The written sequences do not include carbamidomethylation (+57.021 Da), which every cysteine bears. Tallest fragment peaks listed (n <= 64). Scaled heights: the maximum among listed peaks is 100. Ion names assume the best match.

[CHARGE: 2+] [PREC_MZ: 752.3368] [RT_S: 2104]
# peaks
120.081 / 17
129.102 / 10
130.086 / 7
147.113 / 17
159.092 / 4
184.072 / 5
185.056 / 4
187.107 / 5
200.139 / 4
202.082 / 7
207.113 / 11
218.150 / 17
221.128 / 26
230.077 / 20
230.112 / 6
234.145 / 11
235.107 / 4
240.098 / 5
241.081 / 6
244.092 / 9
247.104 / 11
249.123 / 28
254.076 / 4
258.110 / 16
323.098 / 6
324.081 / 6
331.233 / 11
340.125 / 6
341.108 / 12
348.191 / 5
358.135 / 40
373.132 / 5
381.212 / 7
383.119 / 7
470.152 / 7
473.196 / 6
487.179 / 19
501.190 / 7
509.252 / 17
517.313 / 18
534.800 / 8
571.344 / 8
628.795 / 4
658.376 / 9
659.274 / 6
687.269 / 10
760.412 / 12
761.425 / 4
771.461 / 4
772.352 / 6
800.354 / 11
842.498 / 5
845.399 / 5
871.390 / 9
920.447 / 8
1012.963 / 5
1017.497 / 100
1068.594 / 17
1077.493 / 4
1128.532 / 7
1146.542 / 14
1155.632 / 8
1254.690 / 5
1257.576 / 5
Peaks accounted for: 147.113 = y1+, 218.150 = y2+, 331.233 = y3+, 517.313 = y4+, 760.412 = y6+, 920.447 = y7+, 1017.497 = y8+, 509.252 = y8++, 1146.542 = y9+, 230.077 = b2+, 358.135 = b3+, 487.179 = b4+, 129.102 = y1-H2O+, 130.086 = y1-NH3+, 200.139 = y2-H2O+, 1128.532 = y9-H2O+, 1257.576 = y10-NH3+, 628.795 = y10-H2O++, 340.125 = b3-H2O+, 341.108 = b3-NH3+, 470.152 = b4-NH3+, 202.082 = a2+, 230.112 = int. QE-CO, 240.098 = int. QE-H2O, 244.092 = int. DQ, 258.110 = int. QE, 501.190 = int. PCGW, 687.269 = int. PCGWW, 800.354 = int. PCGWWL, 159.092 = Imm-W
Putative IDs:
1. NDQEPCGWWLAK [confident, 99%]
Mods: only the fixed ones | Formula: C67H94N18O20S | Calculated mass: 1502.6612 Da | Error: -1.5 ppm | Bonds covered: 9 of 11 | Protein's organism: Homo sapiens | Residues the ladder does not order: N1-D2, G7-W8

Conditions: The specimen is from Homo sapiens. Sample details: run type: fraction series; strain: Hep3B; material: cells; health: hepatocellular carcinoma; method: Q Exactive, data-dependent LC-MS/MS; fraction: fraction 6. Fragment ions were generated by HCD.